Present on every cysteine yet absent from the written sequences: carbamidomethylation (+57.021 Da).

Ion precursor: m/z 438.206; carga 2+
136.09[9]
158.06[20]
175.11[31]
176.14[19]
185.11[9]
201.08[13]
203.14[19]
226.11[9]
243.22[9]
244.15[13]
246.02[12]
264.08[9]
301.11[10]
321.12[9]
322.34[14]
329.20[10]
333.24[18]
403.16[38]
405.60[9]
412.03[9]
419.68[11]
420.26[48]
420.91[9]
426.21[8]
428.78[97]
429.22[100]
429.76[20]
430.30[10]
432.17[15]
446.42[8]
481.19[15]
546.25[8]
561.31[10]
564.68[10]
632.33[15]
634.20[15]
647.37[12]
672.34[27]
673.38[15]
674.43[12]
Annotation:
m/z 333.24: y3
m/z 446.42: y4
m/z 561.31: y5
m/z 632.33: y6
m/z 244.15: b2
m/z 226.11: b2-H2O
m/z 429.22: precursor-H2O(2+)
Proposed peptides:
- ENADLGEK | 98%
Modified residues: none
Chemical formula: C35H58N10O16
Calculated mass: 874.4032 Da
Share of listed intensity explained: 23%
Bonds covered: 4 of 7
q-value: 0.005
Species: Prymnesium parvum
Residues the ladder does not order: E1-N2, G6-K8

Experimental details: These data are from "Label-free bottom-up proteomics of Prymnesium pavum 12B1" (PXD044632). Sampled organism(s): Prymnesium parvum. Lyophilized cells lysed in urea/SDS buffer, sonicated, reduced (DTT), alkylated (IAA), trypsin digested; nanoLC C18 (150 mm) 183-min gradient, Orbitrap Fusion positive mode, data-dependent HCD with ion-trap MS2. The protein sample was treated with trypsin for digestion. Note that the data were acquired on Orbitrap Fusion with CID fragmentation. Fragment tolerance: 0.5 m/z.